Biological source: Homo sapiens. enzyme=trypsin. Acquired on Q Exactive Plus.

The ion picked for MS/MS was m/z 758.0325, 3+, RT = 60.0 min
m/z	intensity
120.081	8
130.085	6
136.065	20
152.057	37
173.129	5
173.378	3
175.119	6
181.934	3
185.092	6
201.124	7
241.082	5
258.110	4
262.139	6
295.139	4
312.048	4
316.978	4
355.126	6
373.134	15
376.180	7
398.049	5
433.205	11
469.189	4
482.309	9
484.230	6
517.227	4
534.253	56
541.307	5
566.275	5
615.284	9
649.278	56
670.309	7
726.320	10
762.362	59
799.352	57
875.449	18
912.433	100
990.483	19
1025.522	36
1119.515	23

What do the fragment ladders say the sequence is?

Precursor m/z = 758.0325, charge = 3+, neutral mass = 2271.076 Da.

Starting from water plus a proton (19.018), the y series reads from the C-terminus:
y2 262.139: +243.121 = a gap that could be D + K, or R + S
y3 376.180: +114.041 = N
y4 433.205: +57.025 = G
y5 534.253: +101.048 = T
y6 649.278: +115.025 = D
y7 762.362: +113.084 = L/I
y8 875.449: +113.087 = L/I
y9 990.483: +115.034 = D
y10 1119.515: +129.032 = E
The gap from the last y ion to the whole peptide (MH+) is 1152.57, which corresponds to an open gap

b ions read from the N-terminal end; the starting point is a proton (1.007):
b ion 484.230: +483.223 = an open gap
b ion 670.309: +186.079 = W
b ion 799.352: +129.043 = E
b ion 912.433: +113.081 = L/I
b ion 1025.522: +113.089 = L/I

Between the cleavages of b 1025.522 and y 1119.515, by the precursor mass: 128.05 = Q

Reading, N- to C-terminus: [gap 483.223]WELLQEDLLDTGN[gap 243.121] (unresolved stretches are given as masses). L is written for L/I.

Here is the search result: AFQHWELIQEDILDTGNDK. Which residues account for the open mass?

The gap of 483.223 is AFQH, calculated 483.223.
The gap of 243.121 is DK, calculated 243.122.
Calculated mass 2271.081 Da; observed 2271.076 Da.

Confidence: 99%
Identified fragments: [(262.139, "y2"), (376.180, "y3"), (433.205, "y4"), (534.253, "y5"), (649.278, "y6"), (762.362, "y7"), (875.449, "y8"), (990.483, "y9"), (1119.515, "y10"), (484.230, "b4"), (670.309, "b5"), (799.352, "b6"), (912.433, "b7"), (1025.522, "b8"), (130.085, "y1-NH3"), (517.227, "y5-NH3"), (615.284, "y11-H2O++"), (258.110, "int(QE)"), (355.126, "int(QED-H2O)"), (373.134, "int(QED)"), (566.275, "int(HWEL)"), (120.081, "immonium F")]